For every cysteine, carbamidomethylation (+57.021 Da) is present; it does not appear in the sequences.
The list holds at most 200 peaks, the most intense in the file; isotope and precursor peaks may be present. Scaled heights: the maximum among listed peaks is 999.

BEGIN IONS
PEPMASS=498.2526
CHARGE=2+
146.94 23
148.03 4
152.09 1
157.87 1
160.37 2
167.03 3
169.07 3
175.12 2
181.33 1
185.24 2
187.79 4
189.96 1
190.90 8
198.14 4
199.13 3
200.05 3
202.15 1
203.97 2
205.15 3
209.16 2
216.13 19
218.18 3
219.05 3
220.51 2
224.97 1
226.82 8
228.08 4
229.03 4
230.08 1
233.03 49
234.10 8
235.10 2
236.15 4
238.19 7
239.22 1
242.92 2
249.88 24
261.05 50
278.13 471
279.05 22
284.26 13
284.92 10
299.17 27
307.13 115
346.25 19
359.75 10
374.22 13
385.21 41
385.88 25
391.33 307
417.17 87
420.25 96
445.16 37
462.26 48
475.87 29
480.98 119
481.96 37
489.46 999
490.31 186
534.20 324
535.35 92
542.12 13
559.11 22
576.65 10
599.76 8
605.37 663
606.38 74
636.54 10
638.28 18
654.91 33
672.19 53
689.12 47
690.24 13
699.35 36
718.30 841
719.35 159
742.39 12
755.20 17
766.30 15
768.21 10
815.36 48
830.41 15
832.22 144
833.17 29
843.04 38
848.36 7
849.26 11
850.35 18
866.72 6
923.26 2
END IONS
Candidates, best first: {"M(ox)SRDVPFK": "good, 90%"}
Molecular formula: C43H70N12O13S
Calculated monoisotopic mass: 994.4906 Da
Bonds covered: 2 of 7
Protein match: Maestro heat-like repeat-containing protein family member 1 (MROH1, Q8NDA8)
Residues: 1170-1177
Protein's organism: Homo sapiens
Precursor neutral mass: 994.491 Da
What each peak is:
mz,ion
391.33,y3
489.46,p-H2O^2
605.37,y5
606.38,y5 M+1

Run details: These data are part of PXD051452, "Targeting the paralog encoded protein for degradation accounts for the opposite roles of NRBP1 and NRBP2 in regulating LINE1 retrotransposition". The sample was obtained from Homo sapiens. Sample conditions: strain: MCF-7; material: cells; extract: immunoprecipitate, in-gel trypsin digest. Protein digestion was performed with trypsin. MS2 resolution: low (0.5 m/z tolerance).